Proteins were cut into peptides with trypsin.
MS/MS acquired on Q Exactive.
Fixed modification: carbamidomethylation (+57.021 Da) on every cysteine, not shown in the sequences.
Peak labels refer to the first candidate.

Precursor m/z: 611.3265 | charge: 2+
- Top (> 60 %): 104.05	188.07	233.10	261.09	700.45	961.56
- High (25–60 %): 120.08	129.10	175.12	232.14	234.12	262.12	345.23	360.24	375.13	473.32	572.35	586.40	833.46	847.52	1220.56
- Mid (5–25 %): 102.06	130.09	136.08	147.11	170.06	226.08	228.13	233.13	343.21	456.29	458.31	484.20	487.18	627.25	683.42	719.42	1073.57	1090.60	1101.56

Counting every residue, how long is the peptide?
10 amino acid residues.

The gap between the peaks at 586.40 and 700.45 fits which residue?
Peak-to-peak difference 114.05; matches asparagine (N), residue mass 114.04.

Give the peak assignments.
147.11 → y1
360.24 → y3
473.32 → y4
586.40 → y5
700.45 → y6
847.52 → y7
961.56 → y8
1090.60 → y9
261.09 → b2
375.13 → b3
129.10 → y1-H2O
130.09 → y1-NH3
343.21 → y3-NH3
456.29 → y4-NH3
683.42 → y6-NH3
1073.57 → y9-NH3
233.10 → a2
228.13 → internal-NL
234.12 → internal-NF-CO
262.12 → internal-NF
102.06 → immonium E
104.05 → immonium M
120.08 → immonium F

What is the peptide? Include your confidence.
MENFNLIGRK
Confidence: confident

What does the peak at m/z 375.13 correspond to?
The peak at m/z 375.13 belongs to b3, i.e. the first 3 residues (MEN), charge 1+.

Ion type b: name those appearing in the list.
b2 and b3.

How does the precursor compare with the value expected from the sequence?
We calculate m/z 611.3241, so the error is +4.0 ppm.